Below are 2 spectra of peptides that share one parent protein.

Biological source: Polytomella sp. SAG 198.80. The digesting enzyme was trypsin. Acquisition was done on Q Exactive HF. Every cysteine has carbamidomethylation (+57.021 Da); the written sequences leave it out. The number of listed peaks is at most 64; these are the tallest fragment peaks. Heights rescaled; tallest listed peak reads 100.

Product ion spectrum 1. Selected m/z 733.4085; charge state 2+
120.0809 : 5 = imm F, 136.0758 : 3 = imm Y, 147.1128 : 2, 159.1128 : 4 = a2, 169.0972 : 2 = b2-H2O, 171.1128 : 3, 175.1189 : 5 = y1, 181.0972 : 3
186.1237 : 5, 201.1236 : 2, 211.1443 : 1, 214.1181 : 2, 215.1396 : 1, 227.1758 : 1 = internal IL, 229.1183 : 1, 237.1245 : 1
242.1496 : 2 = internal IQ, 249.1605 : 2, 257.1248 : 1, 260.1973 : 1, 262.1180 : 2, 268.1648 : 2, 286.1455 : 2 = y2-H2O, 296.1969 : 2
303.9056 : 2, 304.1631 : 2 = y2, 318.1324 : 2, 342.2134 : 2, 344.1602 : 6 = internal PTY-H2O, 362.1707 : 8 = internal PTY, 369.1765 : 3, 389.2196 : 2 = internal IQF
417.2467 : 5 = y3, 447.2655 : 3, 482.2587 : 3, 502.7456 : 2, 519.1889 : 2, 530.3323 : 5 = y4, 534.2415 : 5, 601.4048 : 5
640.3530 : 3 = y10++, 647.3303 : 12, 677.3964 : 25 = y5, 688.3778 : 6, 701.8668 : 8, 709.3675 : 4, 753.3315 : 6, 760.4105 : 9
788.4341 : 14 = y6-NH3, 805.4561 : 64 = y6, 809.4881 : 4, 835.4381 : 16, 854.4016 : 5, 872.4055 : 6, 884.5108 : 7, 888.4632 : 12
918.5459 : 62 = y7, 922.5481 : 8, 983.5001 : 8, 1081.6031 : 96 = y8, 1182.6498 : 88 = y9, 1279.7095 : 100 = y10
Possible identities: {"SVPTYIQFILER": "secure"}

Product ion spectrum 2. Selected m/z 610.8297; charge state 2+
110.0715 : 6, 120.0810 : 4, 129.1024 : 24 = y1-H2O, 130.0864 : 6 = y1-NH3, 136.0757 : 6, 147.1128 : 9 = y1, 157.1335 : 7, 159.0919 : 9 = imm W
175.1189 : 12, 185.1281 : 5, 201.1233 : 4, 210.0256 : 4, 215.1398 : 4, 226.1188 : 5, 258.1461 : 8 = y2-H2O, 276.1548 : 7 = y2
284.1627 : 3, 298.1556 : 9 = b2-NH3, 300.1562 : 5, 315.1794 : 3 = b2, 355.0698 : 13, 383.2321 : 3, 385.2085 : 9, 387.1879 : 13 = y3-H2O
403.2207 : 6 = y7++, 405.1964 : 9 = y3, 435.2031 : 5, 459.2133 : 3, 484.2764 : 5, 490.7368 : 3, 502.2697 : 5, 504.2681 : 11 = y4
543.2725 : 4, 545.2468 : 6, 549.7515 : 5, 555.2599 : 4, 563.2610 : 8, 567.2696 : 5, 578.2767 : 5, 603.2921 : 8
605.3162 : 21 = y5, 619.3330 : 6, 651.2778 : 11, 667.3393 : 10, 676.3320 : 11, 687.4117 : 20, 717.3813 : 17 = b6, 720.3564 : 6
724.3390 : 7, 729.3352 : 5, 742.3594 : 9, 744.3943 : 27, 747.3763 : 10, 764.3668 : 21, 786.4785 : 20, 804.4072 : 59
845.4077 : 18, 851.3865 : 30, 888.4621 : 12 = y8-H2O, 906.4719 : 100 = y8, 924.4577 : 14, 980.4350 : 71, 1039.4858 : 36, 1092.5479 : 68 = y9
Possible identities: {"KWTSLTVEEK": "secure"}

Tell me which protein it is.
Uncharacterized protein (PPAR00522_LOCUS8810, A0A7S0YEU9, Polytomella parva).

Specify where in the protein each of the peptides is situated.
SVPTYIQFILER (84-95), KWTSLTVEEK (192-201).

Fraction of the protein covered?
22 of 236 residues covered (9%).